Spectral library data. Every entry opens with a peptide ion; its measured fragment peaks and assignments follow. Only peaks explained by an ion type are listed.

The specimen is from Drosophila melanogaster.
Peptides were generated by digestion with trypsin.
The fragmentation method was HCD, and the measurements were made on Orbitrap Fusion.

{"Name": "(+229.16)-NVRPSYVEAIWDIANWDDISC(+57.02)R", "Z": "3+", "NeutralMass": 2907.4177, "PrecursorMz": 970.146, "mz": [230.17, 830.94, 830.44, 159.09, 587.82, 623.85, 136.08, 623.34, 650.29, 175.12, 535.26, 680.39, 951.40, 1250.56, 1249.56, 1364.59, 1066.44, 679.89, 765.32, 1245.68, 1065.44, 1136.47, 766.44, 302.11, 422.18, 405.16, 201.12, 922.50], "i": [100, 87, 78, 76, 72, 71, 69, 56, 45, 44, 41, 30, 28, 23, 22, 22, 21, 21, 20, 20, 19, 18, 17, 17, 17, 15, 15, 14], "ann": ["tag ion", "b12++ isotope", "b12++", "Imm-W", "b8++", "b9++ isotope", "Imm-Y", "b9++", "y5+", "y1+", "y4+", "b10++ isotope", "y7+", "y10+ isotope", "y10+", "y11+", "y8+ isotope", "b10++", "y6+", "b9+", "y8+", "y9+", "b5-NH3+", "int WD", "y3+", "y3-NH3+", "int IS", "b14++"]}
Probability correct: 99%

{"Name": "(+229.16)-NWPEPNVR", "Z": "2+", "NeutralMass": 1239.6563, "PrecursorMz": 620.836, "mz": [230.17, 175.12, 485.28, 344.21, 530.29, 711.38, 756.39, 468.25, 502.30, 158.09, 897.46, 311.17, 159.09, 112.09, 316.22, 257.16, 728.39, 612.32, 371.20, 967.48], "i": [100, 67, 58, 45, 42, 38, 35, 26, 21, 16, 12, 11, 10, 9, 9, 9, 8, 8, 7, 7], "ann": ["tag ion", "y1+", "y4+", "b1+", "b2+", "y6+", "b4+", "y4-NH3+", "a2+", "y1-NH3+", "y7+", "int PNV", "Imm-W", "Imm-R-NH3", "a1+", "y2-NH3+", "a4+", "precursor-NH3++", "y3-NH3+", "b6+"]}
Probability correct: 98%